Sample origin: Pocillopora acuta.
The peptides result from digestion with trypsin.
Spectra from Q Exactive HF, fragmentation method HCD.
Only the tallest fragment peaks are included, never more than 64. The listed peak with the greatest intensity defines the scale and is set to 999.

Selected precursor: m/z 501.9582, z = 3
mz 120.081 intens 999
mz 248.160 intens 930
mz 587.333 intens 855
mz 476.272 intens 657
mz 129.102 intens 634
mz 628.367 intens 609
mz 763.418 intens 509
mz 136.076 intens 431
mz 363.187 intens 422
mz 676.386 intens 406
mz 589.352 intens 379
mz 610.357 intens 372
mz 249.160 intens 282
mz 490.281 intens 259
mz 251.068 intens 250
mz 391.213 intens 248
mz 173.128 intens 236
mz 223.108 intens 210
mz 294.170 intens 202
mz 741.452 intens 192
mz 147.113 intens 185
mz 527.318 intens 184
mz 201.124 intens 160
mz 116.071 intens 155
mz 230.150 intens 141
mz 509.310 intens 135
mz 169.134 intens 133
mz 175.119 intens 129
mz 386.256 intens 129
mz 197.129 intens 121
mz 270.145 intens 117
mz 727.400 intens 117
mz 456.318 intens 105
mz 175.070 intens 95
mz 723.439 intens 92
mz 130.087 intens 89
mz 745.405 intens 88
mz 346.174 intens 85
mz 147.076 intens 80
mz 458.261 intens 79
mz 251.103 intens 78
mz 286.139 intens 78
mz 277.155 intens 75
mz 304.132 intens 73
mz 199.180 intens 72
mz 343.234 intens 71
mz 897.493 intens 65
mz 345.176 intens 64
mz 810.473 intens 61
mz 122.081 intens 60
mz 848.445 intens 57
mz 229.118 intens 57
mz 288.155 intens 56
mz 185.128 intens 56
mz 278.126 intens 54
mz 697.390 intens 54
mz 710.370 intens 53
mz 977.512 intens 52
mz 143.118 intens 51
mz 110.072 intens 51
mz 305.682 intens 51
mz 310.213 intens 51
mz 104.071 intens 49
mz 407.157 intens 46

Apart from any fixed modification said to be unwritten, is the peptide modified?
No reportable modification.

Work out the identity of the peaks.
y2 = 248.160 | y4 = 476.272 | y1-H2O = 129.102 | b6 = 628.367 | y7 = 763.418 | y3 = 363.187 | y6 = 676.386 | y5 = 589.352 | b6-H2O = 610.357 | internal-LS-CO = 173.128 | b7 = 741.452 | y1 = 147.113 | b5 = 527.318 | internal-LS = 201.124 | y2-NH3 2+ = 116.071 | y2-H2O = 230.150 | b5-H2O = 509.310 | internal-LSS-H2O = 270.145 | internal-IKLT = 456.318 | internal-SS = 175.070 | b7-H2O = 723.439 | y1-NH3 = 130.087 | y7-H2O = 745.405 | internal-SS-CO = 147.076 | b9 2+ = 458.261 | b3 = 286.139 | internal-KLT = 343.234 | y3-H2O = 345.176 | b8-H2O = 810.473 | internal-ID = 229.118 | internal-LSS = 288.155 | b6-H2O 2+ = 305.682

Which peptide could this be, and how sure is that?
* DGIKLTLSSLIDTK - 99%

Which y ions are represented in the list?
y1, y2, y3, y4, y5, y6 and y7.

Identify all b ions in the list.
b3, b5, b6, b7 and b9.

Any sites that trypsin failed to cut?
The count is 1, after K4.